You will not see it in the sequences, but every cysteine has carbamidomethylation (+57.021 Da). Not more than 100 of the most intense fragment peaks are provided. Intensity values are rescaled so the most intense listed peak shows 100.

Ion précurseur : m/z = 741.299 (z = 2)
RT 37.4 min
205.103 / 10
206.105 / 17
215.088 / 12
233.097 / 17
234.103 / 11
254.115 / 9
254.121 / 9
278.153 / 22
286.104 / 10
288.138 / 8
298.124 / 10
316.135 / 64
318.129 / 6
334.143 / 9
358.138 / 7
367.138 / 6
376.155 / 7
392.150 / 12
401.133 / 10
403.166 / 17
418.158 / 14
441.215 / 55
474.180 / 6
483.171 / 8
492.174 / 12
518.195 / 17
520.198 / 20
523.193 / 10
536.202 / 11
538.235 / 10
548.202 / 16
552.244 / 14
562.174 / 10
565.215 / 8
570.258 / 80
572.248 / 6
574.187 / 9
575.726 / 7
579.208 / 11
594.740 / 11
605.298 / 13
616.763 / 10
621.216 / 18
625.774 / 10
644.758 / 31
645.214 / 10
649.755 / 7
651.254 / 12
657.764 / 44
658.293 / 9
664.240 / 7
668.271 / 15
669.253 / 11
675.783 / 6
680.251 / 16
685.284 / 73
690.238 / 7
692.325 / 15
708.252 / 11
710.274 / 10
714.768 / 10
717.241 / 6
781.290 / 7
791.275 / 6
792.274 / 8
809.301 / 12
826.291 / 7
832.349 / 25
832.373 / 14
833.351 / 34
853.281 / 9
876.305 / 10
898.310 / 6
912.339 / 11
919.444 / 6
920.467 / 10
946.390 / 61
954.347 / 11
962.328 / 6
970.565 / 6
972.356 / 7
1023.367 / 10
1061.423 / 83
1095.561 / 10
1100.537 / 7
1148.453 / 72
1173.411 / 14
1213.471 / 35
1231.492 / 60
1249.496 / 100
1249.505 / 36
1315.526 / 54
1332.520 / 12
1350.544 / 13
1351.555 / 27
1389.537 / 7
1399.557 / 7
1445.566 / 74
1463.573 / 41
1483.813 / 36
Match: MTTSDNFDEYMK, probability 99%
PTMs: none | Chemical formula: C62H92N14O24S2 | Calculated mass: 1480.5850 Da | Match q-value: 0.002 | Precursor neutral mass: 1480.583 Da
Fragment annotation: a2 (205.103); b2-H2O (215.088); b2 (233.097); y2 (278.153); b3-H2O (316.135); b3 (334.143); b4-H2O (403.166); int. TSDN (418.158); y3 (441.215); int. DNFD (492.174); b5-H2O (518.195); b5 (536.202); y4-H2O (552.244); y4 (570.258); y11++ (675.783); y5 (685.284); y6 (832.349); b8 (912.339); y7 (946.390); b9-H2O (1023.367); y8 (1061.423); y9 (1148.453); y10-H2O (1231.492); y10 (1249.505); y11-H2O (1332.520); y11 (1350.544)

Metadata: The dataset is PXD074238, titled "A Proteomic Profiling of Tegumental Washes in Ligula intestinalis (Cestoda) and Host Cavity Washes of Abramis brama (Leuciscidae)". Experimental condition: extract: PBS wash with protease inhibitors. The peptides result from digestion with trypsin. Run on timsTOF Pro.